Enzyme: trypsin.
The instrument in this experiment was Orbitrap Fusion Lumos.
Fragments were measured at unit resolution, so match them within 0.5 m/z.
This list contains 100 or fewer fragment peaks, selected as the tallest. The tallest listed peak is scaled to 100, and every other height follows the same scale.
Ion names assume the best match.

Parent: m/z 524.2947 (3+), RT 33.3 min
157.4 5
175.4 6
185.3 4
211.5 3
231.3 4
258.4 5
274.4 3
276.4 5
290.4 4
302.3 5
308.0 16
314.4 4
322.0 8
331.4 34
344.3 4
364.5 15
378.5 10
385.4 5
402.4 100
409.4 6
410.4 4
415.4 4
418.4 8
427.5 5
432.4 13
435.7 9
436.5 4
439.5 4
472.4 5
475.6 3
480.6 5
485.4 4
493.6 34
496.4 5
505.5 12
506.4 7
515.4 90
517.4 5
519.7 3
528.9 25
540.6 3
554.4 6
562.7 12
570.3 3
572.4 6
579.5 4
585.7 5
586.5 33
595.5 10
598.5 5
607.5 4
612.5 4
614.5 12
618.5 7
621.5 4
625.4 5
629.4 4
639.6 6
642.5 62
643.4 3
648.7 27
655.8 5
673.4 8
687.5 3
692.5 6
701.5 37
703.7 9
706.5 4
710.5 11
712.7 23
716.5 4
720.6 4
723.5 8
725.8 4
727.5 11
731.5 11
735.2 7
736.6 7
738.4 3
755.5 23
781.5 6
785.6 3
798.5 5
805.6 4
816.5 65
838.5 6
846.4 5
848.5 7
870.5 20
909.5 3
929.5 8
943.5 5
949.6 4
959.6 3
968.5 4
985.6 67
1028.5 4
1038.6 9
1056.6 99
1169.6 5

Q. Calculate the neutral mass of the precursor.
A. 1569.862 Da, found by subtracting 1.00728 from the m/z and multiplying the difference by 3.

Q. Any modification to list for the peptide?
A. None to report.

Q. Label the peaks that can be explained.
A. y4 (402.4), b9 (1056.6), y5 (515.4), b8 (985.6), y8 (816.5), b5 (642.5), y7 (701.5), y3 (331.4), b8^2 (493.6), y6 (586.5), y12^2 (648.7), b9^2 (528.9), y13^2 (712.7), b6 (755.5), b7 (870.5), b3 (432.4), a5 (614.5), a6 (727.5), b6^2 (378.5), y13-H2O^2 (703.7), b7^2 (435.7), b9-H2O (1038.6), b5^2 (322.0), y9 (929.5), b5-NH3 (625.4), b10 (1169.6), b5 isotope (643.4)

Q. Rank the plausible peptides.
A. FQRPLIDDALAGVR, confident, 99%

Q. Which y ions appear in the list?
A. y3, y4, y5, y6, y7, y8, y9, y12 and y13.